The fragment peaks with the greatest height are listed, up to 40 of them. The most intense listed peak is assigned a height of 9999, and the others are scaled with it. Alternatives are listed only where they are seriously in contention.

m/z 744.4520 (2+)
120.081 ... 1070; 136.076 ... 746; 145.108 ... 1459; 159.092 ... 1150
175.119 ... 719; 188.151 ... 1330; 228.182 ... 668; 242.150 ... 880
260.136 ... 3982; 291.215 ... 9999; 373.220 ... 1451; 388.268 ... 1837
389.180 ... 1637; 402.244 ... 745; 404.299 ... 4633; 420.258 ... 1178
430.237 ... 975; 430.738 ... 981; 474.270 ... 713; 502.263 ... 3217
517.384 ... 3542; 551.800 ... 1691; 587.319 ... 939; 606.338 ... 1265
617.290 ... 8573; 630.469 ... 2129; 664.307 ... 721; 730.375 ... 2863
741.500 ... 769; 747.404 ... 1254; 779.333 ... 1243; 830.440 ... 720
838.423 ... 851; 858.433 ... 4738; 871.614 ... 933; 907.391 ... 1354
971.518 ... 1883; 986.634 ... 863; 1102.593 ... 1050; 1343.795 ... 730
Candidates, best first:
#1 (itraq4)-DLEDLQILIK(itraq4) [almost certain]
Mods: an iTRAQ 4-plex tag on the N-terminus and an iTRAQ 4-plex tag on K10
Formula: C62[13C]6H118N14[15N]2O20
Share of listed intensity explained: 69%
Source protein: Aconitate hydratase, mitochondrial (Aco2, Q99KI0)
Protein positions: 578-587
Species: Mus musculus
Order taken from the database: none
What each peak is: 145.108 = cleaved tag, 242.150 = internal LQ, 260.136 = b1, 291.215 = y1, 373.220 = b2, 404.299 = y2, 474.270 = a3, 502.263 = b3, 517.384 = y3, 617.290 = b4, 630.469 = y4, 730.375 = b5, 741.500 = y5-NH3, 830.440 = a6, 858.433 = b6, 871.614 = y6, 971.518 = b7, 986.634 = y7

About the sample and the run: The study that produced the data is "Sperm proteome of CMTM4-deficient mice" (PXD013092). The sample was taken from Mus musculus. Experimental condition: material: sperm; itraq mix: Cmtm4 knockout and wild type. Digest: trypsin. The instrument in this experiment was Q Exactive.